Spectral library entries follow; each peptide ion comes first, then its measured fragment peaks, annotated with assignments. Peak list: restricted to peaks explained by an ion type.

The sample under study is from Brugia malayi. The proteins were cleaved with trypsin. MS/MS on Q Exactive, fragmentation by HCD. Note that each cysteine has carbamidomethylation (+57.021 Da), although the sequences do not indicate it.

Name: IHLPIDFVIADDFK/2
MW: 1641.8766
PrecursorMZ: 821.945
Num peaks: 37
110.071 585 immonium H
120.081 371 immonium F
129.102 115 y1-18
130.086 86 y1-17
147.113 99 y1
183.149 178 int. LP-28
185.128 31 int. IA
185.164 24 int. VI-28
201.123 46 int. ID-28
211.144 113 int. LP
213.159 30 int. VI
219.149 27 int. FV-28
223.155 208 a2
229.118 26 int. ID
233.139 29 b2-18
235.108 82 int. DF-28
247.144 35 int. FV
251.150 999 b2
263.102 59 int. DF
294.181 120 y2
300.155 27 int. IAD
302.098 26 int. ADD
326.170 388 int. PID
346.223 62 b3-18
362.171 41 int. DFV
364.234 559 b3
409.207 44 y3
473.238 92 int. PIDF
572.305 56 int. PIDFV
595.270 64 y5
685.387 33 int. PIDFVI
696.871 42 y12^2+
708.353 43 y6
954.490 31 y8
1182.597 26 y10
1279.655 362 y11
1392.738 120 y12
Posterior probability: 99%

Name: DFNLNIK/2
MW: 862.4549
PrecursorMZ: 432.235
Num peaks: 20
120.081 999 immonium F
129.102 163 y1-18
130.086 143 y1-17
147.113 205 y1
200.139 281 int. NL-28
228.134 365 int. NL
235.107 990 a2
242.186 20 y2-18
245.092 48 b2-18
260.197 122 y2
262.118 38 int. FN
263.102 72 b2
342.177 137 int. NLN
357.213 70 y3-17
374.239 130 y3
377.145 31 b3
455.260 22 int. NLNI
487.323 147 y4
584.339 88 y5-17
601.366 398 y5
Posterior probability: 98%

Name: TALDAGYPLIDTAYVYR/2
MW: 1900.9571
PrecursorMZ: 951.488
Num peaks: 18
136.075 838 immonium Y
145.096 390 a2
155.080 156 b2-18
173.091 443 b2
175.118 304 y1
244.091 176 int. DAG
270.107 264 int. DTA-18
288.117 95 int. DTA
300.153 131 int. ALD
321.154 95 y2-17
383.189 102 b4-18
511.247 107 b6-18
529.260 101 b6
692.322 267 b7
772.393 287 y6
887.416 157 y7
1000.505 104 y8
1210.639 999 y10
Posterior probability: 99%

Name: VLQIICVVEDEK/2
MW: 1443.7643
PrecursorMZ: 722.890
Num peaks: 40
101.071 885 immonium Q
102.055 200 immonium E
129.102 518 y1-18
130.086 288 y1-17
133.043 317 immonium C(cam)
147.112 384 y1
185.164 999 a2
199.180 115 int. II-28
201.123 190 int. VE-28
213.159 502 b2
214.154 368 int. LQ-28
227.065 111 int. ED-18
227.174 98 int. II
229.117 176 int. VE
232.110 606 int. CV-28
242.149 590 int. LQ
245.076 159 int. ED
258.144 465 y2-18
260.105 332 int. CV
274.120 381 int. IC
276.154 365 y2
341.217 775 b3
344.144 92 int. VED
355.231 149 int. LQI
359.173 137 int. CVV
373.189 151 int. ICV
387.205 121 int. IIC
391.180 234 y3
454.300 274 b4
502.211 147 y4-18
520.223 270 y4
607.805 179 y10-18^2+
616.810 86 y10^2+
619.290 324 y5
718.358 192 y6
878.389 658 y7
991.473 723 y8
1104.556 503 y9
1215.581 85 y10-17
1232.613 218 y10
Posterior probability: 99%